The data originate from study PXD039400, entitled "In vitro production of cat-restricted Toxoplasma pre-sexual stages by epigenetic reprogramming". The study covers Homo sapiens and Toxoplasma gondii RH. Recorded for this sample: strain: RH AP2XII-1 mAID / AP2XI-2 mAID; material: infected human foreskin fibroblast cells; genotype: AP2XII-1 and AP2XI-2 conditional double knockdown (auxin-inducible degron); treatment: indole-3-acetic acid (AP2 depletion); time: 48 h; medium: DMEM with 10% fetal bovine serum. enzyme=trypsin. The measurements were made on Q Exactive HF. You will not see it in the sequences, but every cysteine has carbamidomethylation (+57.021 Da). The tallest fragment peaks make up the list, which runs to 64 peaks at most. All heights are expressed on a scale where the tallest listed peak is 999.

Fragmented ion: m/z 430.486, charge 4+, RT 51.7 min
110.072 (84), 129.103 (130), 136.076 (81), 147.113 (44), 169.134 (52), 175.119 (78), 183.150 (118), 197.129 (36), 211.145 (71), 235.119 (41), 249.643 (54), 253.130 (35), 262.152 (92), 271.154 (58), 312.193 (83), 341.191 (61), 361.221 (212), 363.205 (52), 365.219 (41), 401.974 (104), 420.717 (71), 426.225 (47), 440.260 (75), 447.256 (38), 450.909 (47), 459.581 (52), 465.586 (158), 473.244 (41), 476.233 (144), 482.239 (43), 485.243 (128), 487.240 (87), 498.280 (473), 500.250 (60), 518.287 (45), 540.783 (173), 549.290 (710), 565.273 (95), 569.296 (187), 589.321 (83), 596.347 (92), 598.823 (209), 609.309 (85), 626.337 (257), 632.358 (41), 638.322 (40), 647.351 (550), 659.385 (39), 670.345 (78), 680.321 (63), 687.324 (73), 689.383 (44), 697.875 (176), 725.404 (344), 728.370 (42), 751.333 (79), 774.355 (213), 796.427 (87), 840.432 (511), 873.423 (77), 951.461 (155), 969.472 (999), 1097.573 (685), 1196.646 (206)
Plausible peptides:
1. GGPITPVKEDVQHVSR: 0.99
PTMs: none; Chemical formula: C74H123N23O24; Matched intensity: 77%; Backbone bonds with an ion: 13 of 15; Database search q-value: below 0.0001; Neutral mass: 1717.915 Da; Residues whose order the peaks leave open: P3-I4
Assigned peaks:
y8: 969.472
y9(2+): 549.290
y9: 1097.573
y11(2+): 647.351
y7: 840.432
y4: 498.280
y6: 725.404
y5: 626.337
y3: 361.221
y10(2+): 598.823
y10: 1196.646
PVKED internal: 569.296
y12(2+): 697.875
y9-NH3(2+): 540.783
y12(3+): 465.586
y8-H2O: 951.461
y8-H2O(2+): 476.233
y8(2+): 485.243
PI-CO internal: 183.150
y14(4+): 401.974
y2: 262.152
y5-NH3: 609.309
immonium H: 110.072
PIT internal: 312.193
y1: 175.119
PI internal: 211.145
y7(2+): 420.717
y4(2+): 249.643
PV-CO internal: 169.134
y6(2+): 363.205
precursor-NH3(4+): 426.225
PV internal: 197.129